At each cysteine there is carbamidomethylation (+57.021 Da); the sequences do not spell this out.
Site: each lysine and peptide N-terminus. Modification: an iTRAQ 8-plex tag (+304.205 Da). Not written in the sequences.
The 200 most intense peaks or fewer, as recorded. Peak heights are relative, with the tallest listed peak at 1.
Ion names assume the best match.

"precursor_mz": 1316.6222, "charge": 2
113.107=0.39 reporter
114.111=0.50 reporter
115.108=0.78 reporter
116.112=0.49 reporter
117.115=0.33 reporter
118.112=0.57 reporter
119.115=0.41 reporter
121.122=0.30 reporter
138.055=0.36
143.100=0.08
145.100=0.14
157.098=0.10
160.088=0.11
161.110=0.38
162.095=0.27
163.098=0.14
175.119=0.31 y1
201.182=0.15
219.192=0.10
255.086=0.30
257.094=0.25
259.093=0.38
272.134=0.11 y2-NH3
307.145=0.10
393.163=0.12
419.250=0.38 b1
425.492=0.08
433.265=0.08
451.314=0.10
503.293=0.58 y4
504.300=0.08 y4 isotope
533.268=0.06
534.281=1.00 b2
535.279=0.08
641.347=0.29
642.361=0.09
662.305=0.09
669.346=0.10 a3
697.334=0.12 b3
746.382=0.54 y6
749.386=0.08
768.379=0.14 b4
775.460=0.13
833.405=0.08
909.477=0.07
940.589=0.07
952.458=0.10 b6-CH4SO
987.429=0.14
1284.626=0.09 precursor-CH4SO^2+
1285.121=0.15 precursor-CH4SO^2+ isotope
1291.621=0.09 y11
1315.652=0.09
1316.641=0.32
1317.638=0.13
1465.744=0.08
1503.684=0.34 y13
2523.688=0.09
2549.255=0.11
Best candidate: NDYATM(+15.99)LPDSTEIDQDTINR (90%)
Modified residues: oxidation on M6 | Chemical formula: C102[13C]7H174N29[15N]O43S | Matched intensity: 60% | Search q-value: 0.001 | Protein match: Collagen alpha-2(VI) chain (COL6A2, P12110) | Order not fixed by the main ion series: T5-L7, P8-D9, S10-D14, Q15-D16, T17-N19

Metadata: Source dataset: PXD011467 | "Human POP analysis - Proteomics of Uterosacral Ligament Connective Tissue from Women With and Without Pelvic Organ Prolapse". The sample material stems from Homo sapiens. Sample details: material: uterosacral ligament connective tissue. Proteolysis was carried out with trypsin. Run on Q Exactive.